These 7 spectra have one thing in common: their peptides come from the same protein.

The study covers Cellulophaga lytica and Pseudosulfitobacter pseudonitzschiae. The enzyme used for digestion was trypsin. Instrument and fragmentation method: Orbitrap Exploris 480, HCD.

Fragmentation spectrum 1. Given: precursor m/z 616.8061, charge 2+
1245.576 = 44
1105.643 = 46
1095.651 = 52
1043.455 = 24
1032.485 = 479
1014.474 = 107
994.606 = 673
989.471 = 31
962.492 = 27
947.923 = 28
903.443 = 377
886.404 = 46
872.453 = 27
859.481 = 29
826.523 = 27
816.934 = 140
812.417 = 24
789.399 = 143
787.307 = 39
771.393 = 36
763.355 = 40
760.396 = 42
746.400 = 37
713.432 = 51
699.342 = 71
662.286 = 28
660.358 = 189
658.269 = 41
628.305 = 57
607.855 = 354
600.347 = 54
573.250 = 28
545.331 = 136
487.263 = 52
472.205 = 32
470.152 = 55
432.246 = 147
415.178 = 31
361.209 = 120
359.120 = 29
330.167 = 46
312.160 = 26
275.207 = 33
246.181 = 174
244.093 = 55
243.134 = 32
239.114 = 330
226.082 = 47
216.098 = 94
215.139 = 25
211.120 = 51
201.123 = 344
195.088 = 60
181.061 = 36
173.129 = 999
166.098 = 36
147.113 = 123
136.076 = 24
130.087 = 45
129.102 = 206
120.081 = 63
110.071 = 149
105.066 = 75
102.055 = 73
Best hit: SLENEDLADVK (0.99)
Assignments:
1245.576 = 44 (unknown)
1105.643 = 46 (unknown)
1095.651 = 52 (unknown)
1043.455 = 24 (unknown)
1032.485 = 479 (y(9))
1014.474 = 107 (y(9)-18)
994.606 = 673 (unknown)
989.471 = 31 (unknown)
962.492 = 27 (unknown)
947.923 = 28 (unknown)
903.443 = 377 (y(8))
886.404 = 46 (unknown)
872.453 = 27 (unknown)
859.481 = 29 (unknown)
826.523 = 27 (unknown)
816.934 = 140 (unknown)
812.417 = 24 (unknown)
789.399 = 143 (y(7))
787.307 = 39 (unknown)
771.393 = 36 (y(7)-18)
763.355 = 40 (unknown)
760.396 = 42 (unknown)
746.400 = 37 (unknown)
713.432 = 51 (unknown)
699.342 = 71 (unknown)
662.286 = 28 (unknown)
660.358 = 189 (y(6))
658.269 = 41 (unknown)
628.305 = 57 (unknown)
607.855 = 354 (unknown)
600.347 = 54 (unknown)
573.250 = 28 (b(5))
545.331 = 136 (y(5))
487.263 = 52 (unknown)
472.205 = 32 (int. NEDL)
470.152 = 55 (unknown)
432.246 = 147 (y(4))
415.178 = 31 (unknown)
361.209 = 120 (y(3))
359.120 = 29 (int. NED)
330.167 = 46 (b(3))
312.160 = 26 (b(3)-18)
275.207 = 33 (unknown)
246.181 = 174 (y(2))
244.093 = 55 (int. EN)
243.134 = 32 (int. LE)
239.114 = 330 (unknown)
226.082 = 47 (int. EN-18)
216.098 = 94 (int. EN-28)
215.139 = 25 (int. LE-28)
211.120 = 51 (unknown)
201.123 = 344 (b(2))
195.088 = 60 (unknown)
181.061 = 36 (unknown)
173.129 = 999 (a(2))
166.098 = 36 (unknown)
147.113 = 123 (y(1))
136.076 = 24 (unknown)
130.087 = 45 (y(1)-17)
129.102 = 206 (y(1)-18)
120.081 = 63 (unknown)
110.071 = 149 (unknown)
105.066 = 75 (unknown)
102.055 = 73 (E immonium)
Probable co-eluting peptide: HTPAILIGTPGR [z=2] - 239.114 [b(2)], 487.263 [y(5)], 600.347 [y(6)], 713.432 [y(7)], 994.606 [y(10)], 1095.651 [y(11)]

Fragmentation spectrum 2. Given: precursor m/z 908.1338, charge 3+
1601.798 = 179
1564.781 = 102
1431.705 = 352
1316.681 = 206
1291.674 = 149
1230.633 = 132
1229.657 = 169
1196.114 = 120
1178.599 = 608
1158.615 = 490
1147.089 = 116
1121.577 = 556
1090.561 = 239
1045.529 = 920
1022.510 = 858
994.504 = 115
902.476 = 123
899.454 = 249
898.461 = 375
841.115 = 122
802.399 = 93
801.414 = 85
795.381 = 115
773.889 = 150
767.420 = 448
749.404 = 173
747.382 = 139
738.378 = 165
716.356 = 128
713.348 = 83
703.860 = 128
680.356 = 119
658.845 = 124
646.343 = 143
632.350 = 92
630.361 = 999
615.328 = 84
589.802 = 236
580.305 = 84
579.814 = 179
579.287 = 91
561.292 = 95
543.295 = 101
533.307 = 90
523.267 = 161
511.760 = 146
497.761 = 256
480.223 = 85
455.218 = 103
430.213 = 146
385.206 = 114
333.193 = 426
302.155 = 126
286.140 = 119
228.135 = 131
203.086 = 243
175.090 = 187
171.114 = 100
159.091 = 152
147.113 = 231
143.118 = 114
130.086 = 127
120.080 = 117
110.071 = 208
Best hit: AMVQLHDNIVGIDSAIFMHPTVWK (0.99)
Assignments:
1601.798 = 179 (y(14))
1564.781 = 102 (b(15))
1431.705 = 352 (y(12))
1316.681 = 206 (y(11))
1291.674 = 149 (b(12))
1230.633 = 132 (unknown)
1229.657 = 169 (y(10))
1196.114 = 120 (unknown)
1178.599 = 608 (b(11))
1158.615 = 490 (y(9))
1147.089 = 116 (y(20)^2)
1121.577 = 556 (b(10))
1090.561 = 239 (y(19)^2)
1045.529 = 920 (y(8))
1022.510 = 858 (b(9))
994.504 = 115 (unknown)
902.476 = 123 (unknown)
899.454 = 249 (unknown)
898.461 = 375 (y(7))
841.115 = 122 (unknown)
802.399 = 93 (unknown)
801.414 = 85 (y(14)^2)
795.381 = 115 (b(7))
773.889 = 150 (b(15)-18^2)
767.420 = 448 (y(6))
749.404 = 173 (y(6)-18)
747.382 = 139 (b(14)^2)
738.378 = 165 (b(14)-18^2)
716.356 = 128 (y(12)^2)
713.348 = 83 (unknown)
703.860 = 128 (b(13)^2)
680.356 = 119 (b(6))
658.845 = 124 (y(11)^2)
646.343 = 143 (b(12)^2)
632.350 = 92 (unknown)
630.361 = 999 (y(5))
615.328 = 84 (y(10)^2)
589.802 = 236 (b(11)^2)
580.305 = 84 (unknown)
579.814 = 179 (y(9)^2)
579.287 = 91 (unknown)
561.292 = 95 (b(10)^2)
543.295 = 101 (b(5))
533.307 = 90 (y(4))
523.267 = 161 (y(8)^2)
511.760 = 146 (b(9)^2)
497.761 = 256 (unknown)
480.223 = 85 (int. LHDN)
455.218 = 103 (b(8)^2)
430.213 = 146 (b(4))
385.206 = 114 (int. VGID)
333.193 = 426 (y(2))
302.155 = 126 (b(3))
286.140 = 119 (int. GID)
228.135 = 131 (int. VQ)
203.086 = 243 (b(2))
175.090 = 187 (a(2))
171.114 = 100 (int. GI)
159.091 = 152 (W immonium)
147.113 = 231 (y(1))
143.118 = 114 (int. GI-28)
130.086 = 127 (y(1)-17)
120.080 = 117 (F immonium)
110.071 = 208 (H immonium)

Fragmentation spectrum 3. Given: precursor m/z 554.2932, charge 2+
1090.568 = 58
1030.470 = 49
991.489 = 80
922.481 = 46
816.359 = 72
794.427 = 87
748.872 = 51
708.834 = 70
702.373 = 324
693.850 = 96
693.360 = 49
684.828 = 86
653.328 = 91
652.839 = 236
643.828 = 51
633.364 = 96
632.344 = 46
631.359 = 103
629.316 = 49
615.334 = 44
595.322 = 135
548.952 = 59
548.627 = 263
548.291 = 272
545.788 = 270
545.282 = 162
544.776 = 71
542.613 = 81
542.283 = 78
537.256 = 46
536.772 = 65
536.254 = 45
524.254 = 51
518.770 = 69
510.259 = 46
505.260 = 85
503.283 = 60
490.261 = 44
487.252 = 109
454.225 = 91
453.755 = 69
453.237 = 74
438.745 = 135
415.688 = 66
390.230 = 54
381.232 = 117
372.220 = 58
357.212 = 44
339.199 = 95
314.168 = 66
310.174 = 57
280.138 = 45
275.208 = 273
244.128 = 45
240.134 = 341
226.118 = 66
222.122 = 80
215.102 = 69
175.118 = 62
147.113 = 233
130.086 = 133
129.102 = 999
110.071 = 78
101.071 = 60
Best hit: ANQEDKFKK (0.99)
Assignments:
1090.568 = 58 (unknown)
1030.470 = 49 (unknown)
991.489 = 80 (unknown)
922.481 = 46 (y(7))
816.359 = 72 (b(7)-17)
794.427 = 87 (y(6))
748.872 = 51 (unknown)
708.834 = 70 (unknown)
702.373 = 324 (unknown)
693.850 = 96 (unknown)
693.360 = 49 (unknown)
684.828 = 86 (unknown)
653.328 = 91 (unknown)
652.839 = 236 (unknown)
643.828 = 51 (unknown)
633.364 = 96 (unknown)
632.344 = 46 (unknown)
631.359 = 103 (unknown)
629.316 = 49 (unknown)
615.334 = 44 (unknown)
595.322 = 135 (unknown)
548.952 = 59 (unknown)
548.627 = 263 (unknown)
548.291 = 272 (unknown)
545.788 = 270 (precursor-17^2)
545.282 = 162 (precursor-18^2)
544.776 = 71 (unknown)
542.613 = 81 (unknown)
542.283 = 78 (unknown)
537.256 = 46 (unknown)
536.772 = 65 (unknown)
536.254 = 45 (unknown)
524.254 = 51 (unknown)
518.770 = 69 (y(8)^2)
510.259 = 46 (y(8)-17^2)
505.260 = 85 (unknown)
503.283 = 60 (unknown)
490.261 = 44 (unknown)
487.252 = 109 (unknown)
454.225 = 91 (unknown)
453.755 = 69 (unknown)
453.237 = 74 (y(7)-17^2)
438.745 = 135 (unknown)
415.688 = 66 (unknown)
390.230 = 54 (unknown)
381.232 = 117 (unknown)
372.220 = 58 (unknown)
357.212 = 44 (unknown)
339.199 = 95 (unknown)
314.168 = 66 (unknown)
310.174 = 57 (unknown)
280.138 = 45 (unknown)
275.208 = 273 (y(2))
244.128 = 45 (unknown)
240.134 = 341 (unknown)
226.118 = 66 (unknown)
222.122 = 80 (unknown)
215.102 = 69 (unknown)
175.118 = 62 (unknown)
147.113 = 233 (y(1))
130.086 = 133 (y(1)-17)
129.102 = 999 (y(1)-18)
110.071 = 78 (unknown)
101.071 = 60 (Q immonium)

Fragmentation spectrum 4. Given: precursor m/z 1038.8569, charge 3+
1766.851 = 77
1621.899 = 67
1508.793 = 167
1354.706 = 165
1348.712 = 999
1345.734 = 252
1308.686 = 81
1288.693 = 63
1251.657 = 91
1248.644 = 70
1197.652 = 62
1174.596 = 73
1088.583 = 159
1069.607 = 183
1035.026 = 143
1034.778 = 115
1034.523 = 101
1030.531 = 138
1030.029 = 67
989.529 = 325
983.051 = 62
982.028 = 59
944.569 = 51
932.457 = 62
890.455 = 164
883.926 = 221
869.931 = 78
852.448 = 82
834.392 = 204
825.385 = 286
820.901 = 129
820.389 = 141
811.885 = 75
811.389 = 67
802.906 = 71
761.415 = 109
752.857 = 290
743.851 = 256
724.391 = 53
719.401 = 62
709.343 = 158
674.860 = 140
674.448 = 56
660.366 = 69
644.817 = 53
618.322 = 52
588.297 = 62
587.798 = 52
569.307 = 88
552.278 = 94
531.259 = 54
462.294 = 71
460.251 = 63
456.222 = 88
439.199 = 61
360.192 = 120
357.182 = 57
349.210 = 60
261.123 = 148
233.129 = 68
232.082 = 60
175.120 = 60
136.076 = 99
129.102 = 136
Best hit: KLQYFDHEINESYVPYVVETSIGLDR (0.99)
Assignments:
1766.851 = 77 (b(14))
1621.899 = 67 (unknown)
1508.793 = 167 (unknown)
1354.706 = 165 (unknown)
1348.712 = 999 (y(12))
1345.734 = 252 (unknown)
1308.686 = 81 (unknown)
1288.693 = 63 (unknown)
1251.657 = 91 (y(11))
1248.644 = 70 (unknown)
1197.652 = 62 (unknown)
1174.596 = 73 (b(9))
1088.583 = 159 (y(10))
1069.607 = 183 (unknown)
1035.026 = 143 (unknown)
1034.778 = 115 (unknown)
1034.523 = 101 (unknown)
1030.531 = 138 (unknown)
1030.029 = 67 (unknown)
989.529 = 325 (y(9))
983.051 = 62 (unknown)
982.028 = 59 (unknown)
944.569 = 51 (unknown)
932.457 = 62 (b(7))
890.455 = 164 (y(8))
883.926 = 221 (b(14)^2)
869.931 = 78 (unknown)
852.448 = 82 (unknown)
834.392 = 204 (b(13)^2)
825.385 = 286 (b(13)-18^2)
820.901 = 129 (unknown)
820.389 = 141 (unknown)
811.885 = 75 (unknown)
811.389 = 67 (unknown)
802.906 = 71 (unknown)
761.415 = 109 (y(7))
752.857 = 290 (b(12)^2)
743.851 = 256 (b(12)-18^2)
724.391 = 53 (y(13)^2)
719.401 = 62 (unknown)
709.343 = 158 (b(11)^2)
674.860 = 140 (y(12)^2)
674.448 = 56 (unknown)
660.366 = 69 (y(6))
644.817 = 53 (b(10)^2)
618.322 = 52 (unknown)
588.297 = 62 (b(9)^2+i)
587.798 = 52 (b(9)^2)
569.307 = 88 (unknown)
552.278 = 94 (int. LQYF)
531.259 = 54 (b(8)^2)
462.294 = 71 (unknown)
460.251 = 63 (y(4))
456.222 = 88 (unknown)
439.199 = 61 (int. QYF)
360.192 = 120 (int. YVP)
357.182 = 57 (unknown)
349.210 = 60 (unknown)
261.123 = 148 (int. PY)
233.129 = 68 (int. PY-28)
232.082 = 60 (unknown)
175.120 = 60 (y(1))
136.076 = 99 (Y immonium)
129.102 = 136 (unknown)

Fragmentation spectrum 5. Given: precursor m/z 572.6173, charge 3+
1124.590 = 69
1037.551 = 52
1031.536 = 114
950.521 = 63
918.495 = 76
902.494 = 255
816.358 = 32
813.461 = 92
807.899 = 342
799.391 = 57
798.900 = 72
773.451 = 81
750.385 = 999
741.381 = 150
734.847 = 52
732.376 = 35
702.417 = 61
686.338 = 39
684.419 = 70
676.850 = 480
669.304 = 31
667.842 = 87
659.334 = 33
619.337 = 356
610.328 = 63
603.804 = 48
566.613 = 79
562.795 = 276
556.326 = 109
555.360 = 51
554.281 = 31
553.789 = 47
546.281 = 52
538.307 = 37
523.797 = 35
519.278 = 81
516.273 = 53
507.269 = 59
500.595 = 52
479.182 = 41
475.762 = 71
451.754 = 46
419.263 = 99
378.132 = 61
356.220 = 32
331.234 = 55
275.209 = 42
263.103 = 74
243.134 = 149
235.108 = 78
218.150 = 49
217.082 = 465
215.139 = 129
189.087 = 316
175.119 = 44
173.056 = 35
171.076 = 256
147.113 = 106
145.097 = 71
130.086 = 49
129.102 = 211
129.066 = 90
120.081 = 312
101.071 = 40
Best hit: TDFDLSSHEKHSGKK (0.99)
Assignments:
1124.590 = 69 (y(10))
1037.551 = 52 (y(9))
1031.536 = 114 (unknown)
950.521 = 63 (y(8))
918.495 = 76 (unknown)
902.494 = 255 (unknown)
816.358 = 32 (unknown)
813.461 = 92 (y(7))
807.899 = 342 (y(14)^2)
799.391 = 57 (y(14)-17^2)
798.900 = 72 (y(14)-18^2)
773.451 = 81 (unknown)
750.385 = 999 (y(13)^2)
741.381 = 150 (y(13)-18^2)
734.847 = 52 (unknown)
732.376 = 35 (unknown)
702.417 = 61 (unknown)
686.338 = 39 (unknown)
684.419 = 70 (y(6))
676.850 = 480 (y(12)^2)
669.304 = 31 (unknown)
667.842 = 87 (y(12)-18^2)
659.334 = 33 (unknown)
619.337 = 356 (y(11)^2)
610.328 = 63 (y(11)-18^2)
603.804 = 48 (unknown)
566.613 = 79 (precursor-18^3)
562.795 = 276 (y(10)^2)
556.326 = 109 (y(5))
555.360 = 51 (unknown)
554.281 = 31 (y(10)-17^2)
553.789 = 47 (y(10)-18^2)
546.281 = 52 (unknown)
538.307 = 37 (y(5)-18)
523.797 = 35 (unknown)
519.278 = 81 (y(9)^2)
516.273 = 53 (unknown)
507.269 = 59 (unknown)
500.595 = 52 (y(13)^3)
479.182 = 41 (b(4))
475.762 = 71 (y(8)^2)
451.754 = 46 (unknown)
419.263 = 99 (y(4))
378.132 = 61 (int. DFD)
356.220 = 32 (unknown)
331.234 = 55 (unknown)
275.209 = 42 (y(2))
263.103 = 74 (int. DF)
243.134 = 149 (unknown)
235.108 = 78 (int. DF-28)
218.150 = 49 (unknown)
217.082 = 465 (b(2))
215.139 = 129 (unknown)
189.087 = 316 (a(2))
175.119 = 44 (unknown)
173.056 = 35 (unknown)
171.076 = 256 (unknown)
147.113 = 106 (y(1))
145.097 = 71 (unknown)
130.086 = 49 (y(1)-17)
129.102 = 211 (y(1)-18)
129.066 = 90 (unknown)
120.081 = 312 (F immonium)
101.071 = 40 (unknown)
Probable co-eluting peptide: IEEANEALKK [z=2] - 243.134 [b(2)], 702.417 [y(6)], 773.451 [y(7)], 902.494 [y(8)], 1031.536 [y(9)]

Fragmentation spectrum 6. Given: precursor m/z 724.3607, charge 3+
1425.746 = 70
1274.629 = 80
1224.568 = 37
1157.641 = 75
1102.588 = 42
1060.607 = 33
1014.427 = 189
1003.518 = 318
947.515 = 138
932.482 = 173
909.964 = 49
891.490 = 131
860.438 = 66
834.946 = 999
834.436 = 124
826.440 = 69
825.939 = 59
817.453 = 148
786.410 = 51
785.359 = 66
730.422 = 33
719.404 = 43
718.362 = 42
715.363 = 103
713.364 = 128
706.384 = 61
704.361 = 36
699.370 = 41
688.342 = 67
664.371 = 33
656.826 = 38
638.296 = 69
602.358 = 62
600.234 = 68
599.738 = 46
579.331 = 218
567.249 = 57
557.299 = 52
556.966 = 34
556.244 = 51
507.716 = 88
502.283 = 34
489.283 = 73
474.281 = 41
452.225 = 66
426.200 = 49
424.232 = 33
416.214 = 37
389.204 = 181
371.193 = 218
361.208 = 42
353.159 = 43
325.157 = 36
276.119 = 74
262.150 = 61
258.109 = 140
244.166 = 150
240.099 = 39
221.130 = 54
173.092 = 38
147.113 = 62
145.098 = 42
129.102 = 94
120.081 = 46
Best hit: ASGHVDAFNDPLIDNKDSKK (0.90)
Assignments:
1425.746 = 70 (unknown)
1274.629 = 80 (unknown)
1224.568 = 37 (b(12))
1157.641 = 75 (y(10))
1102.588 = 42 (unknown)
1060.607 = 33 (y(9))
1014.427 = 189 (b(10))
1003.518 = 318 (unknown)
947.515 = 138 (y(8))
932.482 = 173 (unknown)
909.964 = 49 (y(16)^2)
891.490 = 131 (unknown)
860.438 = 66 (y(15)^2)
834.946 = 999 (unknown)
834.436 = 124 (y(7))
826.440 = 69 (unknown)
825.939 = 59 (unknown)
817.453 = 148 (unknown)
786.410 = 51 (unknown)
785.359 = 66 (b(8))
730.422 = 33 (unknown)
719.404 = 43 (y(6))
718.362 = 42 (precursor-18^3)
715.363 = 103 (unknown)
713.364 = 128 (unknown)
706.384 = 61 (unknown)
704.361 = 36 (unknown)
699.370 = 41 (unknown)
688.342 = 67 (unknown)
664.371 = 33 (unknown)
656.826 = 38 (unknown)
638.296 = 69 (b(7))
602.358 = 62 (unknown)
600.234 = 68 (unknown)
599.738 = 46 (unknown)
579.331 = 218 (y(10)^2)
567.249 = 57 (b(6))
557.299 = 52 (unknown)
556.966 = 34 (unknown)
556.244 = 51 (b(11)^2)
507.716 = 88 (b(10)^2)
502.283 = 34 (unknown)
489.283 = 73 (unknown)
474.281 = 41 (unknown)
452.225 = 66 (b(5))
426.200 = 49 (unknown)
424.232 = 33 (a(5))
416.214 = 37 (unknown)
389.204 = 181 (unknown)
371.193 = 218 (unknown)
361.208 = 42 (unknown)
353.159 = 43 (b(4))
325.157 = 36 (unknown)
276.119 = 74 (unknown)
262.150 = 61 (unknown)
258.109 = 140 (unknown)
244.166 = 150 (unknown)
240.099 = 39 (unknown)
221.130 = 54 (unknown)
173.092 = 38 (unknown)
147.113 = 62 (y(1))
145.098 = 42 (unknown)
129.102 = 94 (y(1)-18)
120.081 = 46 (F immonium)

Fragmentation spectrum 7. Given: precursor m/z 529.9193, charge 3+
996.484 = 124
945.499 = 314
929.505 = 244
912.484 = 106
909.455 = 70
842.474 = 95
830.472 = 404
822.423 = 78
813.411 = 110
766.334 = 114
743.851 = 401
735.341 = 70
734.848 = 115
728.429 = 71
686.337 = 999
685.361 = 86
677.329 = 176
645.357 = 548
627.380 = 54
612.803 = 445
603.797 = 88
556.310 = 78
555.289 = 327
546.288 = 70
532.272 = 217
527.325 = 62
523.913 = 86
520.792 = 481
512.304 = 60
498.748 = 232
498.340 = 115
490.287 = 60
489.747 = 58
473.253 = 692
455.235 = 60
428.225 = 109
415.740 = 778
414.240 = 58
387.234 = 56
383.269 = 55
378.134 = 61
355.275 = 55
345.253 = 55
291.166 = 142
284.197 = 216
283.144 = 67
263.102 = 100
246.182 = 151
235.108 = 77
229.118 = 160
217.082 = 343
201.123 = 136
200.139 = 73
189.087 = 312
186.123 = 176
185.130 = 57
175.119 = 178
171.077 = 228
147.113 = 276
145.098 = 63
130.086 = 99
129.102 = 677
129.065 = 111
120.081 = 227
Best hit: TDFDLSSHEKHSGK (0.99)
Assignments:
996.484 = 124 (y(9))
945.499 = 314 (unknown)
929.505 = 244 (unknown)
912.484 = 106 (unknown)
909.455 = 70 (y(8))
842.474 = 95 (unknown)
830.472 = 404 (unknown)
822.423 = 78 (y(7))
813.411 = 110 (unknown)
766.334 = 114 (b(7))
743.851 = 401 (y(13)^2)
735.341 = 70 (y(13)-17^2)
734.848 = 115 (y(13)-18^2)
728.429 = 71 (unknown)
686.337 = 999 (y(12)^2)
685.361 = 86 (y(6))
677.329 = 176 (y(12)-18^2)
645.357 = 548 (unknown)
627.380 = 54 (unknown)
612.803 = 445 (y(11)^2)
603.797 = 88 (y(11)-18^2)
556.310 = 78 (unknown)
555.289 = 327 (y(10)^2)
546.288 = 70 (y(10)-18^2)
532.272 = 217 (unknown)
527.325 = 62 (unknown)
523.913 = 86 (precursor-18^3)
520.792 = 481 (unknown)
512.304 = 60 (unknown)
498.748 = 232 (y(9)^2)
498.340 = 115 (unknown)
490.287 = 60 (unknown)
489.747 = 58 (unknown)
473.253 = 692 (unknown)
455.235 = 60 (y(8)^2)
428.225 = 109 (y(4))
415.740 = 778 (unknown)
414.240 = 58 (unknown)
387.234 = 56 (unknown)
383.269 = 55 (unknown)
378.134 = 61 (unknown)
355.275 = 55 (unknown)
345.253 = 55 (unknown)
291.166 = 142 (y(3))
284.197 = 216 (unknown)
283.144 = 67 (unknown)
263.102 = 100 (int. DF)
246.182 = 151 (unknown)
235.108 = 77 (int. DF-28)
229.118 = 160 (unknown)
217.082 = 343 (b(2))
201.123 = 136 (int. LS)
200.139 = 73 (unknown)
189.087 = 312 (a(2))
186.123 = 176 (y(2)-18)
185.130 = 57 (unknown)
175.119 = 178 (unknown)
171.077 = 228 (unknown)
147.113 = 276 (y(1))
145.098 = 63 (unknown)
130.086 = 99 (y(1)-17)
129.102 = 677 (y(1)-18)
129.065 = 111 (unknown)
120.081 = 227 (F immonium)
Probable co-eluting peptide: IDGKLDGNVK [z=2] - 229.118 [b(2)], 246.182 [y(2)], 532.272 [y(5)], 645.357 [y(6)], 813.411 [b(8)], 830.472 [y(8)], 912.484 [b(9)], 945.499 [y(9)]

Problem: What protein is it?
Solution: Glycine--tRNA ligase (glyQS, F0RFH7, Cellulophaga lytica).

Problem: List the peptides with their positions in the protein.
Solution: ANQEDKFKK (2-10), AMVQLHDNIVGIDSAIFMHPTVWK (55-78), ASGHVDAFNDPLIDNKDSKK (79-98), SLENEDLADVK (161-171), TDFDLSSHEKHSGK (340-353), TDFDLSSHEKHSGKK (340-354), KLQYFDHEINESYVPYVVETSIGLDR (354-379).

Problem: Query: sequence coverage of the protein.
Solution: Coverage = 104/513 residues = 20%.